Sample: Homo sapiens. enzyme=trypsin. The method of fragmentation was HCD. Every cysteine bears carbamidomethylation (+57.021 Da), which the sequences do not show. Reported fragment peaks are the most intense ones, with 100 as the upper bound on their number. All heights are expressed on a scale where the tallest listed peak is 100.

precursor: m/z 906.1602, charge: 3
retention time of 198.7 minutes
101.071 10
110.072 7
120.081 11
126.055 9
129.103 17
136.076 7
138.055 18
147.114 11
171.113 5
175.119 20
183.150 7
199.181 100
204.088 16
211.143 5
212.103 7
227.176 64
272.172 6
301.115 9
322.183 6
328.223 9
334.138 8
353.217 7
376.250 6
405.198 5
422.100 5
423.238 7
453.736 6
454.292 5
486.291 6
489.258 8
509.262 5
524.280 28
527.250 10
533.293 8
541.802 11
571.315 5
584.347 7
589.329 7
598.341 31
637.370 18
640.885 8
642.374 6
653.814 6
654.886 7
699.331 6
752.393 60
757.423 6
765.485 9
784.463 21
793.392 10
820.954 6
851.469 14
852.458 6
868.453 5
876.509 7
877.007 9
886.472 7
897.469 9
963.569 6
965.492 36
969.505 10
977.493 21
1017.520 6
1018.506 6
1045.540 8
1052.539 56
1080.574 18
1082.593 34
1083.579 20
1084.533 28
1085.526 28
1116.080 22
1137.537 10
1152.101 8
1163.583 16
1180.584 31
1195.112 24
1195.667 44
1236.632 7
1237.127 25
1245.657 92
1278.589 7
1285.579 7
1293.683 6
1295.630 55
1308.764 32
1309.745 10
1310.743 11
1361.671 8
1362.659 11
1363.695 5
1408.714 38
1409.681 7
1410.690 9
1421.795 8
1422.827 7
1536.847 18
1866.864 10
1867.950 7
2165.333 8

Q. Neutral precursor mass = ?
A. 2715.459 Da, found by subtracting 1.00728 from the m/z and multiplying the difference by 3.

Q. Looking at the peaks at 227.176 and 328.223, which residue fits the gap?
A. A residue mass of 101.048, that of threonine (T), matches the observed gap of 101.047.

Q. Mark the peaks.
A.
y1 +R 175.119
y2 +F 322.183
y3 +T 423.238
y4 +T 524.280
y5 +I 637.370
y6 +D 752.393
y7 +V 851.469
y8 +N 965.492
y9 +S 1052.539
y10 +Q 1180.584
y11 +D 1295.630
y12 +L 1408.714
y19++ 1080.574
y20++ +A 1116.080
y22++ +SA 1195.112
y23++ +T 1245.657
b2 +II 227.176
b3 +T 328.223
b5 +SA 486.291
b8 +AAR 784.463
b11 +PSN 1082.593
b11++ 541.802
b12 +L 1195.667
b12++ 598.341
b13 +L 1308.764
b13++ 654.886
b15 +LD 1536.847
y10-NH3 1163.583
y11-NH3 1278.589
y23-H2O++ 1236.632
y23-NH3++ 1237.127
y24-NH3++ 1293.683
b11-NH3++ 533.293
b12-H2O++ 589.329
a2 199.181
Imm-Q 101.071
Imm-F 120.081

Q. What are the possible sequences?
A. IITSAAARPSNLLLDQSNVDITTFR [almost certain]

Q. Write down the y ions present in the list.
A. y1, y2, y3, y4, y5, y6, y7, y8, y9, y10, y11, y12, y19, y20, y22 and y23.